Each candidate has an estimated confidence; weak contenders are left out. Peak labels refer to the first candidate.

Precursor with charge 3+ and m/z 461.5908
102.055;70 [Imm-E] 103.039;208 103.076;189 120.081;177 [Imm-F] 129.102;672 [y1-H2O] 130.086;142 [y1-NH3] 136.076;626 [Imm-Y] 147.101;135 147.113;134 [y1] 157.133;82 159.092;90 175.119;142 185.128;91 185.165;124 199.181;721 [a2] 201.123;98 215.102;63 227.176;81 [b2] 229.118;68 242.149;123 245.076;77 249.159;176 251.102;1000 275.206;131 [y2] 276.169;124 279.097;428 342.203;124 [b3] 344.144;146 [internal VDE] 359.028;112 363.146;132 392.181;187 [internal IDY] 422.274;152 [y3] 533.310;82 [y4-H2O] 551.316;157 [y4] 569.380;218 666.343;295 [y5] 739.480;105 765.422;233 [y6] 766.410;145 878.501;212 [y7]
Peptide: LIDYLVDEFKK
How sure: very strong, 99%
Other contenders: n/a
Mods: none | Molecular formula: C66H103N13O19 | Theoretical neutral mass: 1381.7493 Da | Precursor mass error: +0.9 ppm | Explained intensity: 53% | Backbone bonds with an ion: 9 of 10 | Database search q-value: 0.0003 | Precursor neutral mass: 1381.751 Da | Residues the ladder does not order: none

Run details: The protease here was trypsin. The spectra come from Q Exactive, and fragmentation was by HCD.